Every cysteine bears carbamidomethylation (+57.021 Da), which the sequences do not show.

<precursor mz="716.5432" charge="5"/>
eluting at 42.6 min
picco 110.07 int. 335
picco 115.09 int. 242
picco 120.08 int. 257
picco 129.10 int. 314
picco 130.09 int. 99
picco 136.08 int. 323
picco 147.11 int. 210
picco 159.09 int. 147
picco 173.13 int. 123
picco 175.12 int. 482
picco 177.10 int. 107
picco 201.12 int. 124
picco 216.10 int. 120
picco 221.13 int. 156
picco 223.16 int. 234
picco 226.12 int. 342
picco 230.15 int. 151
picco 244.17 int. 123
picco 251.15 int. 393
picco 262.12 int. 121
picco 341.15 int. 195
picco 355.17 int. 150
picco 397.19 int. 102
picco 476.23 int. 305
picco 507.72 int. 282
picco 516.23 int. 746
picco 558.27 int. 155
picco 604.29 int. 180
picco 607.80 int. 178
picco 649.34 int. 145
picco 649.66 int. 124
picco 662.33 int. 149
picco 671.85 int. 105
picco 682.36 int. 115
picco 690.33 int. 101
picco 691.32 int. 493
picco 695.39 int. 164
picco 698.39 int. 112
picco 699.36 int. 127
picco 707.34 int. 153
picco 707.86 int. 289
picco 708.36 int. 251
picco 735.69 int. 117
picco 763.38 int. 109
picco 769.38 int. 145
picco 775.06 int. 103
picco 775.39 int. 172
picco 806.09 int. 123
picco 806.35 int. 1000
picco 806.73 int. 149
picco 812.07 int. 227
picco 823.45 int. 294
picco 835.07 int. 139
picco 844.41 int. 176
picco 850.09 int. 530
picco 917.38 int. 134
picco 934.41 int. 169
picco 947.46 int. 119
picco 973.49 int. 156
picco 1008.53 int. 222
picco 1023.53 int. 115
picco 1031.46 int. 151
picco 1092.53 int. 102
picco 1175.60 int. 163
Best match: HLDKFSSYHVKTAFFHVCTQNPQDSQWDR (99%)
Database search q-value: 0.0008
Protein match: Cyclic GMP-AMP synthase (CGAS, Q8N884)
Residues: 429-457
Organism: Homo sapiens
Stretches of unproven order: H1-L2, D3-H9, T12-H16, W27-D28
Marked peaks: 110.07 is H immonium, 120.08 is F immonium, 136.08 is Y immonium, 159.09 is W immonium, 175.12 is y1, 216.10 is internal SQ, 223.16 is a2, 226.12 is internal PQ, 230.15 is internal KT, 251.15 is b2, 341.15 is internal PQD, 476.23 is y3, 507.72 is y8-NH3++, 516.23 is y8++, 558.27 is b9++, 604.29 is y4, 607.80 is b10++, 649.34 is b16+++, 671.85 is b11++, 682.36 is b17+++, 691.32 is y5, 735.69 is b18+++, 769.38 is b19+++, 806.35 is y6, 812.07 is b20+++, 850.09 is b21+++, 917.38 is y7-NH3, 934.41 is y7, 973.49 is b16++, 1031.46 is y8

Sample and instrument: Biological source: Homo sapiens. The protease used was trypsin. MS instrument: Q Exactive | fragmentation: HCD.